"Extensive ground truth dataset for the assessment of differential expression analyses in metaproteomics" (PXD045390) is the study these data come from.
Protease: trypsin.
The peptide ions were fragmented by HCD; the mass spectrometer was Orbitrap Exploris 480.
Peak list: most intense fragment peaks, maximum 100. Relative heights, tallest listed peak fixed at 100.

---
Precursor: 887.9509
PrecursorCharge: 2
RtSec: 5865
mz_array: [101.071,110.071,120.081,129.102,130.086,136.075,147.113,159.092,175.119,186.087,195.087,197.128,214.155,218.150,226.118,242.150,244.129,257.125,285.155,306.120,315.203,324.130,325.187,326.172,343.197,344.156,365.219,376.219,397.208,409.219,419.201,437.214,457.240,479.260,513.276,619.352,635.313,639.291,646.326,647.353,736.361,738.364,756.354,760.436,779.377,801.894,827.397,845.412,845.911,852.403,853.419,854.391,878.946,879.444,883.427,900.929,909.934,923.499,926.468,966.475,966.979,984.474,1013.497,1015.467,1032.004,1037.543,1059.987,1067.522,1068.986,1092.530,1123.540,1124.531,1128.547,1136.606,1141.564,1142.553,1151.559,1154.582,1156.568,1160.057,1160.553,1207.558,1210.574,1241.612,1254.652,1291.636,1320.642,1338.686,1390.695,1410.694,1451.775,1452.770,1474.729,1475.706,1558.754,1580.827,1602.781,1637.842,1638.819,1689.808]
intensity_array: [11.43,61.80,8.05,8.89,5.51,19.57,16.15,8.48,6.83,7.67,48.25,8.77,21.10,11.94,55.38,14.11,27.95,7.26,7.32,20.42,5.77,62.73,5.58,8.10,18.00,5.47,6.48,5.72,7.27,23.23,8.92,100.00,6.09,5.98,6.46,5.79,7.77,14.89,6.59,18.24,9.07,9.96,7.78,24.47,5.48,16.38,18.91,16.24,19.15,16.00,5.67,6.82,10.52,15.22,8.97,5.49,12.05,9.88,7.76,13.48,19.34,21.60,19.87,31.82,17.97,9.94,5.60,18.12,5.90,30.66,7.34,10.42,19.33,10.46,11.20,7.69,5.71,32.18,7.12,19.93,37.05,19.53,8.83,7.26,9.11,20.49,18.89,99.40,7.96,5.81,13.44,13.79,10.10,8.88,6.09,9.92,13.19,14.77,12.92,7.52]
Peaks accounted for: 147.113: y1 | 218.150: y2 | 365.219: y3 | 479.260: y4 | 639.291: y5 | 738.364: y6 | 852.403: y7 | 1015.467: y8 | 1128.547: y9 | 1338.686: y11 | 1451.775: y12 | 1580.827: y13 | 1637.842: y14 | 195.087: b2 | 324.130: b3 | 437.214: b4 | 647.353: b6 | 760.436: b7 | 923.499: b8 | 1037.543: b9 | 1136.606: b10 | 1410.694: b12 | 779.377: b13²⁺ | 129.102: y1-H2O | 130.086: y1-NH3 | 306.120: b3-H2O | 419.201: b4-H2O | 409.219: a4 | 619.352: a6 | 878.946: precursor-H2O²⁺ | 879.444: precursor-NH3²⁺ | 397.208: int GELP | 110.071: imm H | 120.081: imm F | 136.075: imm Y | 1452.770: y12 isotope
Peptide matches:
#1 HGELPIIYNVC(+57.02)NFAK, probability 99%
Monoisotopic mass: 1773.8872 Da
Error: +0.0 ppm
Matched intensity: 48%
Bond coverage: 13 of 14
Residues whose order the peaks leave open: P5-I6